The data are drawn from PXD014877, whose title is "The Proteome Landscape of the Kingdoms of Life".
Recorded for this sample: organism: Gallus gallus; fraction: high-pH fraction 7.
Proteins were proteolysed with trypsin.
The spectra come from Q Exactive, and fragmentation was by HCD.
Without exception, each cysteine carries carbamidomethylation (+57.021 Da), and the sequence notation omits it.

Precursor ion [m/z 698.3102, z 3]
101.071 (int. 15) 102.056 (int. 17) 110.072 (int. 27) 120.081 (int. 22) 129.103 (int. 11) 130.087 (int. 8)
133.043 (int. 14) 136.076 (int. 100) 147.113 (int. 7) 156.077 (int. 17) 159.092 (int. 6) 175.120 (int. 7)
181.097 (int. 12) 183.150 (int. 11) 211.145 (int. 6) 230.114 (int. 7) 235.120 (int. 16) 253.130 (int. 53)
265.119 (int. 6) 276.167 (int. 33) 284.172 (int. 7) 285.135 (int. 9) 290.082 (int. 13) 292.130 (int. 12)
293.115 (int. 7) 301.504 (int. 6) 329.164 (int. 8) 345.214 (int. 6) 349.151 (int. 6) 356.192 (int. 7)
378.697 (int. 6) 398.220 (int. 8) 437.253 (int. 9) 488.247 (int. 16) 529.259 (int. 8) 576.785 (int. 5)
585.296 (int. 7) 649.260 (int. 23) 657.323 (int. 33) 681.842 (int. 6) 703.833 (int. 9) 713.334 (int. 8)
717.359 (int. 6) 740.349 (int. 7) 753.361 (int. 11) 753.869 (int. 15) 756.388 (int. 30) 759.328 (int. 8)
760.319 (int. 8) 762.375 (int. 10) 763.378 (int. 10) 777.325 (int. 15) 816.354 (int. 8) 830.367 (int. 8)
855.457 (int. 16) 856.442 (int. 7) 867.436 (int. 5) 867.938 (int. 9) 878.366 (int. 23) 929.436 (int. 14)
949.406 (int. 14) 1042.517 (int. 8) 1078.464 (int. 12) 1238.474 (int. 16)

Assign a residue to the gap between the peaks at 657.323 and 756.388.
The distance between the peaks is 99.065, which fits the residue mass of valine (V), 99.068.

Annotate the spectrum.
101.071 imm. Q; 102.056 imm. E; 110.072 imm. H; 120.081 imm. F; 133.043 imm. C(cam); 175.120 y1; 276.167 y2; 285.135 b2; 329.164 b5(2+); 378.697 b6(2+); 398.220 b3; 488.247 y4; 529.259 b4; 657.323 b5; 756.388 b6; 777.325 y6; 855.457 b7; 878.366 y7; 949.406 y8; 1238.474 y10

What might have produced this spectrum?
HFIMQVVCEATQ(deam)CPDTR (very strong, 98%)

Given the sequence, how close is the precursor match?
The calculated m/z equals 698.3131; accordingly, the error equals -4.2 ppm.